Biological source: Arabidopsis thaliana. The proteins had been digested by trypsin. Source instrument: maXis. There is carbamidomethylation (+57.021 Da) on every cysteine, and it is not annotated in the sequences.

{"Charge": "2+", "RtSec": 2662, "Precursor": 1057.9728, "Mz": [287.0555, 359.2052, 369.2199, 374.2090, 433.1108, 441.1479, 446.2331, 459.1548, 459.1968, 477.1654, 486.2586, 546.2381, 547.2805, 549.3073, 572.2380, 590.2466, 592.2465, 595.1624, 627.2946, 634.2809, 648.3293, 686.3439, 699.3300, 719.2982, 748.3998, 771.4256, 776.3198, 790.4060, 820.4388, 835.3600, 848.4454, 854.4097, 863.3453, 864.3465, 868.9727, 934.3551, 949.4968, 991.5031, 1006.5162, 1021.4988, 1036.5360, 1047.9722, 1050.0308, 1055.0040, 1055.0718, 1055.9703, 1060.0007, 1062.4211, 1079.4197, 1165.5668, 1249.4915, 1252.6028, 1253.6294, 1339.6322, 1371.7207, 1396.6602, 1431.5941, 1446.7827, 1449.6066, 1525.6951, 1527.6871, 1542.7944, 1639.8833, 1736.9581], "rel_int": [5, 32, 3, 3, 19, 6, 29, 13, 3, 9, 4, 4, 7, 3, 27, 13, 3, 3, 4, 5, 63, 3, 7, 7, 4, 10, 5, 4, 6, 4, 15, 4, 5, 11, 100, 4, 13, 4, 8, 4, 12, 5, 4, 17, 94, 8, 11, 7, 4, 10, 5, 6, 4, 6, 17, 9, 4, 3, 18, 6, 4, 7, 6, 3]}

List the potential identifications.
[Acetyl]-MESSIEGSSESTTVTTSPSR
Reliability: confident

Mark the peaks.
359.2052 [y3], 446.2331 [y4], 547.2805 [y5], 648.3293 [y6], 848.4454 [y8], 949.4968 [y9], 1036.5360 [y10], 1165.5668 [y11], 1252.6028 [y12], 1339.6322 [y13], 1396.6602 [y14], 1525.6951 [y15], 477.1654 [b4], 590.2466 [b5], 719.2982 [b6], 776.3198 [b7], 863.3453 [b8], 1079.4197 [b10], 854.4097 [y17-H2O++], 459.1548 [b4-H2O], 572.2380 [b5-H2O], 1249.4915 [b12-H2O], 1449.6066 [b14-H2O]

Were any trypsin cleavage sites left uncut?
Missed sites: 0.

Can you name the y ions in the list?
y3, y4, y5, y6, y8, y9, y10, y11, y12, y13, y14 and y15.

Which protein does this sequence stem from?
Aberrant root formation protein 4 (ALF4, Q84VX3), residues 25 to 44; number of other genes with the same peptide: 3.

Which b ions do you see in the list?
b4, b5, b6, b7, b8 and b10.